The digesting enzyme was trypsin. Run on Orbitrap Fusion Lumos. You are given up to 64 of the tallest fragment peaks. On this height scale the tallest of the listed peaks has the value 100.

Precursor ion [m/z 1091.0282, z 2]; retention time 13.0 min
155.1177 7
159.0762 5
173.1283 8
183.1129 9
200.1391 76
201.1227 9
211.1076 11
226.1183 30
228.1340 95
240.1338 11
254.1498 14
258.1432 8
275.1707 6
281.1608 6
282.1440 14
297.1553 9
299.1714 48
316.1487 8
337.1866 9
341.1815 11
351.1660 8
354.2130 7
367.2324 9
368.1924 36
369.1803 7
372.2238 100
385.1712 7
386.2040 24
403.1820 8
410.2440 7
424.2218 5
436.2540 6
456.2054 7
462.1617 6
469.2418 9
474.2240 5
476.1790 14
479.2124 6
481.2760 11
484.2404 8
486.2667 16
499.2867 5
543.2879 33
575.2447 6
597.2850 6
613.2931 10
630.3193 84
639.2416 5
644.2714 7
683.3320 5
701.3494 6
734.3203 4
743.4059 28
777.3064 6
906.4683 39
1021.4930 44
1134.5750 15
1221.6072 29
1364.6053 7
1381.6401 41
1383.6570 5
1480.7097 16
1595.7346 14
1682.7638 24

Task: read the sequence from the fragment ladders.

The neutral mass of the precursor (m/z 1091.0282, 2+) is 2180.042 Da.

Beginning at water plus a proton (19.018), read the y ions from the C-terminus:
y2 275.1707: +256.1529 = tentatively K + Q, order unknown
y3 372.2238: +97.0531 = P
y4 486.2667: +114.0429 = N
y5 543.2879: +57.0212 = G
y6 630.3193: +87.0314 = S
y7 743.4059: +113.0866 = L/I
y8 906.4683: +163.0624 = Y
y9 1021.4930: +115.0247 = D
y10 1134.5750: +113.0820 = L/I
y11 1221.6072: +87.0322 = S
y12 1381.6401: +160.0329 = C(+57.02)
y13 1480.7097: +99.0696 = V
y14 1595.7346: +115.0249 = D
y15 1682.7638: +87.0292 = S
From: last y ion; to: whole peptide (MH+); difference: 498.29 = a gap, left open

Reading the b ions from the N-terminus, with a proton (1.007) as the start:
b2 228.1340: +227.1267 = tentatively A + R, or L/I + N, or Q + V, order unknown
b3 299.1714: +71.0374 = A
b4 386.2040: +87.0326 = S
b5 499.2867: +113.0827 = L/I
b7 701.3494: +202.0627 = tentatively A + M, or D + S, order unknown

Together the steps give <gap 227.1267>ASLSDVC[Carbamidomethyl]SLDYLSGNP<gap 256.1529>, with each open stretch written as its mass. Each L may be isoleucine.

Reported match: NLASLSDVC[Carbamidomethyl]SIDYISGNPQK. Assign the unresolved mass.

227.1267: NL, 227.127 by calculation
256.1529: QK, 256.154 by calculation
The peptide's calculated mass is 2180.042 Da.

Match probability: 0.99
Annotated peaks:
int AS 159.0762
int SL-CO 173.1283
int SL-H2O 183.1129
a2 200.1391
int SL 201.1227
b2-NH3 211.1076
int PQ 226.1183
b2 228.1340
y2-NH3 258.1432
y2 275.1707
b3-H2O 281.1608
b3-NH3 282.1440
b3 299.1714
int LSD 316.1487
y3-H2O 354.2130
b4-H2O 368.1924
b4-NH3 369.1803
y3 372.2238
b4 386.2040
int SLSD 403.1820
int SDVC[Carbamidomethyl] 462.1617
y4-NH3 469.2418
int C[Carbamidomethyl]SID 476.1790
int SIDY 479.2124
b5-H2O 481.2760
y4 486.2667
b5 499.2867
y5 543.2879
y6-NH3 613.2931
y6 630.3193
b7-H2O 683.3320
b7 701.3494
y7 743.4059
y8 906.4683
y9 1021.4930
y10 1134.5750
y11 1221.6072
y12-NH3 1364.6053
y12 1381.6401
y13 1480.7097
y14 1595.7346
y15 1682.7638